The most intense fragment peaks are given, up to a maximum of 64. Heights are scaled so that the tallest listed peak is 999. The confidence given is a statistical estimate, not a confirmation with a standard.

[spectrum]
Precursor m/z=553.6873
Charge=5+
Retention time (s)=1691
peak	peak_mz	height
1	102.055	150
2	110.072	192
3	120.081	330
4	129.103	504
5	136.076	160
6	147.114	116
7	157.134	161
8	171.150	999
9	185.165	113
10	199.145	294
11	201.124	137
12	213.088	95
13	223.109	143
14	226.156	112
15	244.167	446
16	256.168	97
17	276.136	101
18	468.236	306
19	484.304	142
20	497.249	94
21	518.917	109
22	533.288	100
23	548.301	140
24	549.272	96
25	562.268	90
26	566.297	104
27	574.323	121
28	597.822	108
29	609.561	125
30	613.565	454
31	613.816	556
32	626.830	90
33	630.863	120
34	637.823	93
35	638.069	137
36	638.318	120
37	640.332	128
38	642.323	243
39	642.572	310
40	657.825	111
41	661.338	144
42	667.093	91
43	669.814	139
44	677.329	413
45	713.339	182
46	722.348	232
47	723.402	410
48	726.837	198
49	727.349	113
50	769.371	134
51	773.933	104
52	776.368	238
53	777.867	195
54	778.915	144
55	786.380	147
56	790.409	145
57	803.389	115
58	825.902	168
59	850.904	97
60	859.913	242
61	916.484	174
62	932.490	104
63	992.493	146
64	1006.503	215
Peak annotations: [(102.055, "E immonium"), (110.072, "H immonium"), (129.103, "y1-H2O"), (136.076, "Y immonium"), (147.114, "y1"), (171.150, "a2"), (199.145, "b2"), (226.156, "y2-H2O"), (244.167, "y2"), (574.323, "y6"), (669.814, "y12 2+"), (726.837, "y13 2+"), (776.368, "y14 2+"), (825.902, "y15 2+")]
Candidate peptides:
#1 VVDPAKIDYLVVNHVEM(+15.99)DHSGSVPK	0.90
Modified residues: oxidation on M17
Molecular formula: C122H194N32O39S
Matched intensity: 31%
Bond coverage: 8 of 24
Measured neutral mass: 2763.400 Da

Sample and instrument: Origin (species): Desulfofundulus sp. TPOSR. Recorded for this sample: strain: TPOSR (DSM 110707); genome: GCF_011393055.1; material: cells; treatment: lactate (20 mM) as electron donor; time: mid-exponential phase. Enzymatic digestion was performed using trypsin. The instrument in this experiment was Orbitrap Exploris 480; ions were fragmented by HCD.